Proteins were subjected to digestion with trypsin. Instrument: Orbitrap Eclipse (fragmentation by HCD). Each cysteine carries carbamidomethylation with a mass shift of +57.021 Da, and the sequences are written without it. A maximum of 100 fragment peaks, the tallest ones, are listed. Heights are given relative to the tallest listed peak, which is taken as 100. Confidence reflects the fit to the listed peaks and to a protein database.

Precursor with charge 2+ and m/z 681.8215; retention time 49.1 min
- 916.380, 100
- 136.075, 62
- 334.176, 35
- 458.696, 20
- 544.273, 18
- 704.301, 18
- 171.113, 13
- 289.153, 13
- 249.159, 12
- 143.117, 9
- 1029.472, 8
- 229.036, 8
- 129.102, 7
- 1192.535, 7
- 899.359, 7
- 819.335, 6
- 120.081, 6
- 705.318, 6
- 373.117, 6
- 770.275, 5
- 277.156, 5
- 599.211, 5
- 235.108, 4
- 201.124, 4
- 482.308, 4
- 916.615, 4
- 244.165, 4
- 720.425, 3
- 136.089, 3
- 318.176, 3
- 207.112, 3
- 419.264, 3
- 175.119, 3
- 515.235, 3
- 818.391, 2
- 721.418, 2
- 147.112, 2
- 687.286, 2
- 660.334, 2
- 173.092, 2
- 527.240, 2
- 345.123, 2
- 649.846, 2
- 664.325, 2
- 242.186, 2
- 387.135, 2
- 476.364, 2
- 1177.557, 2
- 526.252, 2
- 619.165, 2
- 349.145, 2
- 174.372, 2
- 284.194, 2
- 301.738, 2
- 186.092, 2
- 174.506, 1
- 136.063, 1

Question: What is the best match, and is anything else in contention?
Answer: {"VAYLPDCPEGNK": "secure"}

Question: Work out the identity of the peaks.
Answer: 147.11: y1 +K | 318.18: y3 +GN | 544.27: y5 +PE | 704.30: y6 +C | 819.34: y7 +D | 916.38: y8 +P | 458.70: y8(2+) | 1029.47: y9 +L | 515.24: y9(2+) | 1192.54: y10 +Y | 171.11: b2 +VA | 334.18: b3 +Y | 129.10: y1-H2O | 526.25: y5-H2O | 527.24: y5-NH3 | 687.29: y6-NH3 | 899.36: y8-NH3 | 143.12: a2 | 207.11: AY-CO internal | 235.11: AY internal | 249.16: YL-CO internal | 277.16: YL internal | 373.12: PDC internal | 387.14: CPE internal | 599.21: PDCPE internal | 136.08: imm Y

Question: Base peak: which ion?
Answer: The peak at m/z 916.380 is y8: the last 8 residues (PDCPEGNK), charge 1+.

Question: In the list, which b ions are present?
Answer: b2 and b3.

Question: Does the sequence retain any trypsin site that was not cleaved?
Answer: Missed sites: 0.